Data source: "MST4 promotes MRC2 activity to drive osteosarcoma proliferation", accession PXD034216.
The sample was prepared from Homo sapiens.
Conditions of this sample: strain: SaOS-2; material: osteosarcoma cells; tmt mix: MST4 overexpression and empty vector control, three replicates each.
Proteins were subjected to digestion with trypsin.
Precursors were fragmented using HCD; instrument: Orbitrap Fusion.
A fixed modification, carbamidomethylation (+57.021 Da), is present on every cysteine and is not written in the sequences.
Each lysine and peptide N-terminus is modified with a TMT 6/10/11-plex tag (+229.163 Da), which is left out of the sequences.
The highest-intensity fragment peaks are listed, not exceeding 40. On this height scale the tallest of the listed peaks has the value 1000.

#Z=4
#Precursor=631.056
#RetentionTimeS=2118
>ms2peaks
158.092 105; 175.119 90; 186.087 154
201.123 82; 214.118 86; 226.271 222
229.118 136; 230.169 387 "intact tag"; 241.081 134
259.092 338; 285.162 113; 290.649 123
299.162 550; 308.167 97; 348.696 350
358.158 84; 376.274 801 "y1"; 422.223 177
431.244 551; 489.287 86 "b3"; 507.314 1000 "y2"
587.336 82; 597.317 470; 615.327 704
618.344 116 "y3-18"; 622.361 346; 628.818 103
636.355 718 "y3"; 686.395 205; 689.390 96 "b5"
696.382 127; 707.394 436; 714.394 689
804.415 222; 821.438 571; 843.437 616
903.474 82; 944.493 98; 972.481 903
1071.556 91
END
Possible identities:
1) SATLSSTESTASEM[+15.9949]QEEMK [good]
PTMs: oxidation on M14; Elemental formula: C96[13C]8H175N23[15N]2O42S2; Intensity explained: 26%; Backbone bonds with an ion: 5 of 18; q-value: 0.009; Source protein: A-kinase anchor protein 12 (AKAP12, Q02952); Organism: Homo sapiens